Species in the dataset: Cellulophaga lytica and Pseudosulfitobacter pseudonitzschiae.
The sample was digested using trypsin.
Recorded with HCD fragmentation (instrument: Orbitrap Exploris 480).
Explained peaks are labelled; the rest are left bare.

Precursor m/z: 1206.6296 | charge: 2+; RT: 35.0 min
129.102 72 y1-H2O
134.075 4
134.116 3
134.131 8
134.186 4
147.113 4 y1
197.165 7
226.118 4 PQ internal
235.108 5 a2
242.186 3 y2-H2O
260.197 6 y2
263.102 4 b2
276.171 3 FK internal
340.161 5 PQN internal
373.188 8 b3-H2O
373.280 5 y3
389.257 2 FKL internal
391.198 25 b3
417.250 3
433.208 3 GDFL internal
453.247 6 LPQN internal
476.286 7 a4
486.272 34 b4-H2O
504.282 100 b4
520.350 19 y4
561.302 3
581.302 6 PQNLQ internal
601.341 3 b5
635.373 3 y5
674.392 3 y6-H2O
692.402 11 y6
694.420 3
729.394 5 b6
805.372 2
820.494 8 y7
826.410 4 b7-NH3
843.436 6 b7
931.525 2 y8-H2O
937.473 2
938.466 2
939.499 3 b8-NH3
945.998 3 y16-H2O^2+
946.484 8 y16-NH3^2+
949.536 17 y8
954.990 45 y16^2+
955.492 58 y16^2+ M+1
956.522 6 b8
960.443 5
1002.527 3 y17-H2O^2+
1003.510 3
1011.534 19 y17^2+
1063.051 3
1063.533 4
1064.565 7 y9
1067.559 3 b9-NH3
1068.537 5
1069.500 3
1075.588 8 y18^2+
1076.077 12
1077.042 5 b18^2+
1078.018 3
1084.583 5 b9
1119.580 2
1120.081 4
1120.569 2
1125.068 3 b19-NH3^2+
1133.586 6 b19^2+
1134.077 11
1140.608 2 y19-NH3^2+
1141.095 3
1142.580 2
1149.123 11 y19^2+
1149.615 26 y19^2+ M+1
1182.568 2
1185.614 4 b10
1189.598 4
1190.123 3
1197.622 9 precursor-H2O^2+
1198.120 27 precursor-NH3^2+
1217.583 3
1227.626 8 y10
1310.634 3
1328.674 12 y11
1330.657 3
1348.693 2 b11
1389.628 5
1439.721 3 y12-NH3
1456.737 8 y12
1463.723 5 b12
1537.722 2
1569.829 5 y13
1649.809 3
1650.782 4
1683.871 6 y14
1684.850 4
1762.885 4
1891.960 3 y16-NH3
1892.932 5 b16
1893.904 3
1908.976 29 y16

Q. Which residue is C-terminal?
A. Lysine [K].

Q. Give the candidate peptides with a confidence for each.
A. DFKLPQNLQTYDEKGDFLIK 0.99

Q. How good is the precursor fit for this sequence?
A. The calculated m/z is 1206.6259, so the error is +3.1 ppm.

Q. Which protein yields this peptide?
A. Homogentisate 12-dioxygenase (Celly_0865, F0RD10, Cellulophaga lytica), residues 200 to 219.

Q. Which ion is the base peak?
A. Assignment for m/z 504.282: b4, i.e. the first 4 residues (DFKL), charge 1+.

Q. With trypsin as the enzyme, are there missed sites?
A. 2, C-terminal to K3 and K14.